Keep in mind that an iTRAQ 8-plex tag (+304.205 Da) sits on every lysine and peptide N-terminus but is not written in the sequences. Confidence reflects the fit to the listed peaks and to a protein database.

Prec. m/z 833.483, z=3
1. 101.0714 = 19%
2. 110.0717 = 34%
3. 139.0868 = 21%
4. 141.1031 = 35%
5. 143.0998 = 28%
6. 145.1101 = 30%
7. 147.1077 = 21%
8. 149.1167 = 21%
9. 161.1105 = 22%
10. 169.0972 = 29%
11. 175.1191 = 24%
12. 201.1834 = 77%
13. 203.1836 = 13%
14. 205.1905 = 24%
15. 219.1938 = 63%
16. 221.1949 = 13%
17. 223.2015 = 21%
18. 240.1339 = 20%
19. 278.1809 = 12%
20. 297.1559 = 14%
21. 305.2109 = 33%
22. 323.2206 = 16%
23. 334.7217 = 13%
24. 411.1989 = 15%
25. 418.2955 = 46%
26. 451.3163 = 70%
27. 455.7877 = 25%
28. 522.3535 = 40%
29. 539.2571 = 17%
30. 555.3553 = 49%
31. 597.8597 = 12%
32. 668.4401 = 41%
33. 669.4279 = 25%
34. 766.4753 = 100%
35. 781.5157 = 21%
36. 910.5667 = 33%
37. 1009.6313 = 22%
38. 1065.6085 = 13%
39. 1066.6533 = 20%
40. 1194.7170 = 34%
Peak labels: y1 +K = 451.3163 | y2 +A = 522.3535 | y3 +F = 669.4279 | y4 +P = 766.4753 | y7 +GNQ = 1065.6085 | b1 +L = 418.2955 | b2 +H = 555.3553 | b2^2 = 278.1809 | b3 +I = 668.4401 | b3^2 = 334.7217 | b4 +I = 781.5157 | b5 +E = 910.5667 | b5^2 = 455.7877 | b6 +V = 1009.6313 | b7 +G = 1066.6533 | b8 +Q = 1194.7170 | b8^2 = 597.8597 | int. PA-CO = 141.1031 | int. PA = 169.0972 | int. PAA = 240.1339 | int. QPA = 297.1559 | int. PAAGN = 411.1989 | int. PAAGNQ = 539.2571 | imm Q = 101.0714 | imm H = 110.0717 | tag ion = 305.2109
Shortlist:
1. LHIIEVGQPAAGNQPFAK [confident, 99%]
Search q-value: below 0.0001
Order not shown by the fragments: P9-A11, G12-Q14

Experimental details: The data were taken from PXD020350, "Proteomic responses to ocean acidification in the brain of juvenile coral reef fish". The material is from Acanthochromis polyacanthus. Experimental condition: material: whole brain; time: juvenile, 5 weeks old; extract: protein, tryptic peptides, SCX fractionated; mixed channels: control and elevated CO2 (short-term, long-term, inter-generational) for sensitive and tolerant parental phenotypes. The proteins were cleaved with trypsin. Spectrometer: Q Exactive HF.